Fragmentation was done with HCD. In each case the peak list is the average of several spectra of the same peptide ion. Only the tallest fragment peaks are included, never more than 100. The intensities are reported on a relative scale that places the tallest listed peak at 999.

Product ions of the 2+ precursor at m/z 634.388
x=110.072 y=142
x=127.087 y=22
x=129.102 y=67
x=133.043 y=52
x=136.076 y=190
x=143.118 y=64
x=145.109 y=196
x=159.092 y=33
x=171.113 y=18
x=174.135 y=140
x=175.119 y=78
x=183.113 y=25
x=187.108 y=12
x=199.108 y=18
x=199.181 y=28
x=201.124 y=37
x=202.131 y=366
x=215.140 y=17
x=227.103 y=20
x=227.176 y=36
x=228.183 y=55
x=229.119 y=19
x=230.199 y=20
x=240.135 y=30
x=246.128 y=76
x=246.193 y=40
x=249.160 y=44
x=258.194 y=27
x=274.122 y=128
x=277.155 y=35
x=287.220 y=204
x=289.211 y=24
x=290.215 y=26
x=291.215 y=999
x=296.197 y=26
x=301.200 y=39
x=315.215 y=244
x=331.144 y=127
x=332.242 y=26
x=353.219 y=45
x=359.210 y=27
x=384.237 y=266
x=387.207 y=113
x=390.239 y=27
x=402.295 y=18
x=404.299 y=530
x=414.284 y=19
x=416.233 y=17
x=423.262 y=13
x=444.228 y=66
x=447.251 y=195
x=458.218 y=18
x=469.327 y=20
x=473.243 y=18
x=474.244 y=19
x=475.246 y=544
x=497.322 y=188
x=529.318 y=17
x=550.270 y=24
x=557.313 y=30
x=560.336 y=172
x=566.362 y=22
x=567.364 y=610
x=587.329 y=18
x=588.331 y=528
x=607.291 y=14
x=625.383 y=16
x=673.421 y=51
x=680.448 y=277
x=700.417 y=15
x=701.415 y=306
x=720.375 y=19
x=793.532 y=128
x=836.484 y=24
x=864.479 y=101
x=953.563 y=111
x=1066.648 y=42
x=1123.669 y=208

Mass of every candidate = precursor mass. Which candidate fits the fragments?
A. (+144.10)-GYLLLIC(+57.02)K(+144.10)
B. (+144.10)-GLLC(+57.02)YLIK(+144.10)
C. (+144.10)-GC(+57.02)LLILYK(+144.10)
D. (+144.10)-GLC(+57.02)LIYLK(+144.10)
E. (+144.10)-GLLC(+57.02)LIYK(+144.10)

Best fit: D

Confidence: 99%
Annotation: 133.043: C(cam) immonium, 136.076: Y immonium, 145.109: cleaved tag, 174.135: a1, 199.181: LI-28 internal, 202.131: b1, 227.176: LI internal, 246.128: LC(+57.02)-28 internal, 249.160: IY-28 internal, 274.122: LC(+57.02) internal, 277.155: IY internal, 287.220: a2, 291.215: y1, 315.215: b2, 387.207: LC(+57.02)L internal, 390.239: LIY internal, 404.299: y2, 447.251: a3, 475.246: b3, 550.270: C(+57.02)LIY internal, 560.336: a4, 567.364: y3, 588.331: b4, 625.383: precursor-18^2+, 673.421: a5, 680.448: y4, 701.415: b5, 793.532: y5, 836.484: a6, 864.479: b6, 953.563: y6, 1066.648: y7